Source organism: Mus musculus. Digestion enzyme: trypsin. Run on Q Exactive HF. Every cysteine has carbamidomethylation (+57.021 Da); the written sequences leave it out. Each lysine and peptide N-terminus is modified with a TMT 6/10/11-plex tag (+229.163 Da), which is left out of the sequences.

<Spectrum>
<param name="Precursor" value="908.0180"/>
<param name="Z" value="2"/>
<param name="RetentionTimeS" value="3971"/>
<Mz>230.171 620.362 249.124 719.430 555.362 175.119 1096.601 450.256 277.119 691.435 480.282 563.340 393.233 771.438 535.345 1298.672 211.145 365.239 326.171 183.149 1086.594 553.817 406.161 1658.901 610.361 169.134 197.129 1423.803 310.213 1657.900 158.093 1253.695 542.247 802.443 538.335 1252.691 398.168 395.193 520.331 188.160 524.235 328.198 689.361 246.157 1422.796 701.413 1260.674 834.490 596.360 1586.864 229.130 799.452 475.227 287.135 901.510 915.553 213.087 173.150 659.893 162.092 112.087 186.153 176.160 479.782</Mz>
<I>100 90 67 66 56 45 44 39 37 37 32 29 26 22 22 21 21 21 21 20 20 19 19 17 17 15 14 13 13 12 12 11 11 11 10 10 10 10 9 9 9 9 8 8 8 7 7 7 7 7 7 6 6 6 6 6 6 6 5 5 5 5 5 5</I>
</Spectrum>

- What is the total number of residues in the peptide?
  Peptide length = 15 residues.

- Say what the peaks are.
  230.171: cleaved tag
620.362: b4
719.430: b5
555.362: y5
175.119: y1
1096.601: y10
450.256: b2
691.435: a5
563.340: b3
393.233: b1
771.438: y7
535.345: a3
211.145: int. PI
365.239: a1
326.171: int. PVE
183.149: int. PI-CO
169.134: int. VP-CO
197.129: int. VP
310.213: int. PIV
158.093: y1-NH3
1253.695: y12 M+1
542.247: int. PVESE
538.335: y5-NH3
1252.691: y12
328.198: y3-NH3
246.157: y2
1422.796: y14
701.413: b5-H2O
1260.674: b10
229.130: y2-NH3
915.553: b7
112.087: imm(R-NH3)

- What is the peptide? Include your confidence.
  YGLGVPVESEPIVAR 99%

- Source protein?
  Titin (Ttn, A2ASS6), residues 31009 to 31023.

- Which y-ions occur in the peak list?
  y1, y2, y5, y7, y10, y12 and y14.